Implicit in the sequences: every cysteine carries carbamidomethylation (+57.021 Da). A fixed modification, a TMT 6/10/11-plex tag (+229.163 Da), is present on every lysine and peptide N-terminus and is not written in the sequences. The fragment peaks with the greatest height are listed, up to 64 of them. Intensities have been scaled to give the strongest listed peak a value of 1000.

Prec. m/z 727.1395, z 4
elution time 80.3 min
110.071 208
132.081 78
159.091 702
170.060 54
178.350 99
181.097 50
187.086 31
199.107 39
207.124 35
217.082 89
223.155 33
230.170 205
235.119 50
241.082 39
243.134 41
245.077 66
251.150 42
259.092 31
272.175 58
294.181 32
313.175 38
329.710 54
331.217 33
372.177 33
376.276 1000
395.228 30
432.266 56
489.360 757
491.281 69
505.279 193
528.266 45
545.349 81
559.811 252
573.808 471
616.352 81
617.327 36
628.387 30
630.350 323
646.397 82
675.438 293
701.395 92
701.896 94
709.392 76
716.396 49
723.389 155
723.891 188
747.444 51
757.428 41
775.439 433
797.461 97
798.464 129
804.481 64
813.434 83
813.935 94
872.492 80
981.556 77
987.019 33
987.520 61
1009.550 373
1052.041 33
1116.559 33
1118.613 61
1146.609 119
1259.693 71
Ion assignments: imm H 110.071 | imm W 159.091 | int(PT-18) 181.097 | int(PT) 199.107 | int(PH-28) 207.124 | int(TD) 217.082 | int(HI-28) 223.155 | intact tag 230.170 | int(PH) 235.119 | int(EE-18) 241.082 | int(DE) 245.077 | int(HI) 251.150 | int(EE) 259.092 | y3-17(2+) 329.710 | b1 331.217 | int(PHH) 372.177 | y1 376.276 | b2 432.266 | y2 489.360 | b7(2+) 505.279 | int(PTLTD) 528.266 | b3 545.349 | b8(2+) 573.808 | b4-18 628.387 | b9(2+) 630.350 | b4 646.397 | y3 675.438 | b10(2+) 723.389 | b10(2+) isotope 723.891 | a5 747.444 | b5-18 757.428 | b5 775.439 | y4 804.481 | b12-18(2+) 813.434 | b12-18(2+) isotope 813.935 | b6 872.492 | a7 981.556 | b15(2+) 987.019 | b15(2+) isotope 987.520 | b7 1009.550 | a8 1118.613 | b8 1146.609 | b9 1259.693
Best match: TTITEPHHIWPTLTDEEWIK (prob. 0.99)
PTMs: only the fixed ones
Formula: C129[13C]8H207N29[15N]2O38
Precursor mass error: -4.8 ppm
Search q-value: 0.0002
Neutral mass: 2904.529 Da

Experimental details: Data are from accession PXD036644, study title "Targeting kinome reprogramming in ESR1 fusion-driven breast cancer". Organisms in this study: Homo sapiens and Mus musculus. Conditions of this sample: material: patient-derived xenograft tumor; clinical group: ER-positive breast cancer; fraction: 04. Proteins were subjected to digestion with trypsin. Spectra from LTQ Orbitrap, fragmentation method HCD.